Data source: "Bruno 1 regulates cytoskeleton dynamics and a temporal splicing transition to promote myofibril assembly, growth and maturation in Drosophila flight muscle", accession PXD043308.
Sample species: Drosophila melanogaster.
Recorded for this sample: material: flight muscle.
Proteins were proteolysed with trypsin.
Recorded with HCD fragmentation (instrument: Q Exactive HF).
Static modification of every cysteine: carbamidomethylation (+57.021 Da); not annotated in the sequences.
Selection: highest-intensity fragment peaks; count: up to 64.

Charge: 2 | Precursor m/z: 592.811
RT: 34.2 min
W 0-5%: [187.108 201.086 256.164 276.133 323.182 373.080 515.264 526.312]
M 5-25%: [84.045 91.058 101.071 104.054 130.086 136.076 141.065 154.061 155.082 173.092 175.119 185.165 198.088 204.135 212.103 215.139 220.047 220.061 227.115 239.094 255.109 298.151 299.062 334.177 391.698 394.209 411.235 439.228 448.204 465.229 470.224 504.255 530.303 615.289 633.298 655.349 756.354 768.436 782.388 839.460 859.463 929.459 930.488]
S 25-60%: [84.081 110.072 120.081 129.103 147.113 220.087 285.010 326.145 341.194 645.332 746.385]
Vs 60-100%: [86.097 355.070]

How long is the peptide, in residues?
The peptide has 11 residues.

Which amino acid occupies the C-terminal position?
Arginine, R.

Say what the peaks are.
84.05 is Q-NH3 immonium, 86.10 is L/I immonium, 101.07 is Q immonium, 110.07 is H immonium, 120.08 is F immonium, 175.12 is y1, 256.16 is b3, 391.70 is y7^2+, 465.23 is y8^2+, 530.30 is y5, 645.33 is y6, 782.39 is y7, 929.46 is y8

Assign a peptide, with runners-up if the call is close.
1) AAIFHDQGAVR - near certain

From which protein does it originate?
von Willebrand factor A domain-containing protein 8 (c12.2, M9PHH0), residues 162 to 172.

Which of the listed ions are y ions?
y1, y5, y6, y7 and y8.